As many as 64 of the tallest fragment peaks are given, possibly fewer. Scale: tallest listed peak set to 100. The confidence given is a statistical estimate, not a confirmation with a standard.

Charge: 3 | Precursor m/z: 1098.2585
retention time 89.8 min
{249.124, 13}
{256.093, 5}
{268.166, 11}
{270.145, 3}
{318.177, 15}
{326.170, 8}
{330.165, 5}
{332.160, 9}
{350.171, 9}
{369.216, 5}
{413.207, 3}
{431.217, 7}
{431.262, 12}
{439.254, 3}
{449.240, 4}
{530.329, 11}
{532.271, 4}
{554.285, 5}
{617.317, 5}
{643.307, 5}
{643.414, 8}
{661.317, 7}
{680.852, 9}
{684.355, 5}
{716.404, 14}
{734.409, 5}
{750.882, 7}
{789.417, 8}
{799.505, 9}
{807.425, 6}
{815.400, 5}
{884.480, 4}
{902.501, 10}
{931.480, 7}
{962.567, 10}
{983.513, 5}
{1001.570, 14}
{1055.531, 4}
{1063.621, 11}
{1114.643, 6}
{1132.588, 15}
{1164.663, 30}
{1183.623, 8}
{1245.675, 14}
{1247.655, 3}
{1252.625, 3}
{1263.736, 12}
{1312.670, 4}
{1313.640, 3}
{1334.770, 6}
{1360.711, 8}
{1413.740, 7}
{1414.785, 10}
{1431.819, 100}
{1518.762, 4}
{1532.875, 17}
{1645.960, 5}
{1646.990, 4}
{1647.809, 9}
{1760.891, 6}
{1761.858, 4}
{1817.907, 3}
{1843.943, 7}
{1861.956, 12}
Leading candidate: TFTVTEKPEVIDASELTPAVTTYK(+27.99)LVINGK (good, 90%)
Formula: C149H242N34O49; Monoisotopic mass: 3291.7490 Da; Precursor error: +1.4 ppm; Intensity explained: 80%; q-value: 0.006; Protein match: Immunoglobulin G-binding protein G (spg, P06654); Precursor neutral mass: 3291.754 Da; Residues whose order the peaks leave open: T1-F2, T5-K7, P8-V10, A13-S14, N28-K30
Labelled peaks: 318.18 y3+, 431.26 y4+, 530.33 y5+, 643.41 y6+, 799.51 y7+, 962.57 y8+, 1063.62 y9+, 1164.66 y10+, 1263.74 y11+, 1334.77 y12+, 1431.82 y13+, 1532.88 y14+, 1645.96 y15+, 249.12 b2+, 350.17 b3+, 449.24 b4+, 807.43 b7+, 1132.59 b10+, 1245.68 b11+, 1360.71 b12+, 680.85 b12++, 1518.76 b14+, 1647.81 b15+, 1760.89 b16+, 1861.96 b17+, 931.48 b17++, 1414.79 y13-NH3+, 332.16 b3-H2O+, 532.27 b5-H2O+, 661.32 b6-H2O+, 789.42 b7-H2O+, 1413.74 b13-H2O+, 750.88 b14-H2O++, 815.40 b15-H2O++, 1843.94 b17-H2O+, 268.17 internal PAV, 270.15 internal TPA, 326.17 internal PEV, 330.17 internal VTE, 369.22 internal TPAV, 431.22 internal TVTE, 439.25 internal PEVI, 554.29 internal PEVID

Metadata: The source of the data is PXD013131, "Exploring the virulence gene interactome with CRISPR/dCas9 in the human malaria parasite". Source organism: Plasmodium falciparum 3D7. Formaldehyde cross-linked ring-stage parasites, nuclear chromatin sonicated, anti-HA immunoprecipitation of dCas9-3HA, on-bead trypsin/LysC digestion, C18 StageTip desalting; nanoLC-MS/MS data-dependent label-free on Q Exactive HF-X. Sample details: strain: 3D7. Digested with trypsin. The instrument in this experiment was Q Exactive HF-X; ions were fragmented by HCD.